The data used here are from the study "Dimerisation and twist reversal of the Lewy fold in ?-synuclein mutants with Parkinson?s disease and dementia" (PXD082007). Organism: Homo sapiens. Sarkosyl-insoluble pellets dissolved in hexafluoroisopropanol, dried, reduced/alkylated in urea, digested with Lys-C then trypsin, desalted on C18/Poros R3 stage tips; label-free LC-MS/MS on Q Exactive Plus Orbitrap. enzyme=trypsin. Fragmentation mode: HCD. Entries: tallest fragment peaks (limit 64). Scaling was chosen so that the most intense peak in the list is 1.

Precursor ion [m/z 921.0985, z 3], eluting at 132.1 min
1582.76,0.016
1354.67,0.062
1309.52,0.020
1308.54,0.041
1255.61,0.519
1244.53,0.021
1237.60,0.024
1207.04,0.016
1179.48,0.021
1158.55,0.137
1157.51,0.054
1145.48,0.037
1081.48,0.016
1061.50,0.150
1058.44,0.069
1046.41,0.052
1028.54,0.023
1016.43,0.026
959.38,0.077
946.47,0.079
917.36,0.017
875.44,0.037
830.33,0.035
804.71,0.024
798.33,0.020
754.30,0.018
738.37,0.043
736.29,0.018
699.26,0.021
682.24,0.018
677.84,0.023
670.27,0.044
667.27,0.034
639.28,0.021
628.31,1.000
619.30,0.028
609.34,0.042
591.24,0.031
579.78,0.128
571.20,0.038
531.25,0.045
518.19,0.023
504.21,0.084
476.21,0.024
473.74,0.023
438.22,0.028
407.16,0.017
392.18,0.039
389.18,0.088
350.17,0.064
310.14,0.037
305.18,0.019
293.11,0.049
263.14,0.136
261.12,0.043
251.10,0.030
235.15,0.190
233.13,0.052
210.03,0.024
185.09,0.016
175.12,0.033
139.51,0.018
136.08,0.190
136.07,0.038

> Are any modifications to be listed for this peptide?
Yes. Mods: deamidation on N15.

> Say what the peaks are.
136.08  immonium Y
175.12  y1
233.13  PY-CO internal
235.15  a2
251.10  YS internal
261.12  PY internal
263.14  b2
293.11  YE internal
310.14  PPN(deam) internal
350.17  b3
389.18  PYQ internal
392.18  YEV internal
407.16  YQD internal
438.22  y7++
473.74  y8++
476.21  SPYQ internal
504.21  PYQD internal
531.25  y9++
571.20  DYYE internal
579.78  y10++
609.34  y5
619.30  y11-H2O++
628.31  y11++
667.27  PYQDY internal
677.84  y12++
738.37  y6
804.71  y20+++
830.33  PYQDYY internal
875.44  y7
946.47  y8
1016.43  b8
1061.50  y9
1158.55  y10
1237.60  y11-H2O
1255.61  y11
1308.54  b10
1354.67  y12

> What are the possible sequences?
VYSPYQDYYEVVPPN(deam)AHEATYVR
Reliability: very high, 99%